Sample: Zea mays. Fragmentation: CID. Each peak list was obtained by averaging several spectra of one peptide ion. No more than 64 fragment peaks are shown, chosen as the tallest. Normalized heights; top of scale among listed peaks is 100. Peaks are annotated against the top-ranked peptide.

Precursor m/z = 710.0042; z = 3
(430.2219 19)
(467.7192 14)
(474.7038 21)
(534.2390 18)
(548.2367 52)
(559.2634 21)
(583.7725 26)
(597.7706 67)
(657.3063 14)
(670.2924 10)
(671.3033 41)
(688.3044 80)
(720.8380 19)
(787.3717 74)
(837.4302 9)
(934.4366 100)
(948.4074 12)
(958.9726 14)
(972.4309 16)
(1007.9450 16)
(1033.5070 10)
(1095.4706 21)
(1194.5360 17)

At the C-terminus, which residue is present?
Lysine (K).

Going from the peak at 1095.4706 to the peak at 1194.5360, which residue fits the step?
Peak-to-peak difference 99.0654; matches valine (V), residue mass 99.0684.

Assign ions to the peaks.
y4 430.2219
y5 559.2634
y6 688.3044
y7 787.3717
y8 934.4366
y8 2+ 467.7192
y9 1033.5070
y17 2+ 972.4309
y18 2+ 1007.9450
b9 948.4074
b9 2+ 474.7038
b10 1095.4706
b10 2+ 548.2367
b11 1194.5360
b11 2+ 597.7706
b12 2+ 671.3033
b13 2+ 720.8380
y6-H2O 670.2924

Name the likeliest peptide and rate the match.
IATEHHGSDFVFVEEPDAK
Reliability: almost certain

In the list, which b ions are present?
b9, b10, b11, b12 and b13.

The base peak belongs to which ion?
The peak at m/z 934.4366 is y8: the last 8 residues (FVEEPDAK), charge 1+.